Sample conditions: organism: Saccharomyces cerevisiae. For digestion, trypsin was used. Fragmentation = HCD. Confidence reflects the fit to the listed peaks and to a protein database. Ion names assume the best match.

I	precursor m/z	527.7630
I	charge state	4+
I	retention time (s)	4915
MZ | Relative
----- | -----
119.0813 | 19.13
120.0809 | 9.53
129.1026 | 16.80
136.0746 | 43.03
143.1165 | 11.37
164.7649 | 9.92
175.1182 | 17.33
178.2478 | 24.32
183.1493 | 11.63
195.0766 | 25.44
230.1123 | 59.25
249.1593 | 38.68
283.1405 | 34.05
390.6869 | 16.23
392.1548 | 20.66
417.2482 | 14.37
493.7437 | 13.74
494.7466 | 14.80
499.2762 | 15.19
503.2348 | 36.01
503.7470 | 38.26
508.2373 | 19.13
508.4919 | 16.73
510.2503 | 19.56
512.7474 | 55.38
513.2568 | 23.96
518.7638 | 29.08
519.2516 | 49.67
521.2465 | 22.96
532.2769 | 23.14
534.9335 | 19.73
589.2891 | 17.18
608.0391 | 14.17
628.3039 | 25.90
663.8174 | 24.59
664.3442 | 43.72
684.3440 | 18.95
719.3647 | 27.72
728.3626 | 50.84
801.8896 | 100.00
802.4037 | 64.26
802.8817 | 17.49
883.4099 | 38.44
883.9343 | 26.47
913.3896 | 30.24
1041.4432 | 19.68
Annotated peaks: y13²⁺ = 801.8896; b2 = 230.1123; y8-NH3²⁺ = 512.7474; y12²⁺ = 728.3626; imm. Y = 136.0746; y14²⁺ = 883.4099; y7 = 913.3896; y12-H2O²⁺ = 719.3647; y4 = 532.2769; y8²⁺ = 521.2465; y13³⁺ = 534.9335; y1 = 175.1182; y14³⁺ = 589.2891; y6-H2O²⁺ = 390.6869; y3 = 417.2482; imm. F = 120.0809
Potential peptides:
1) TQLYFEATLKDEHDLER, 0.99
Modifications: none; Monoisotopic mass: 2107.0222 Da; Precursor error: +0.3 ppm; Backbone bonds with an ion: 9 of 16; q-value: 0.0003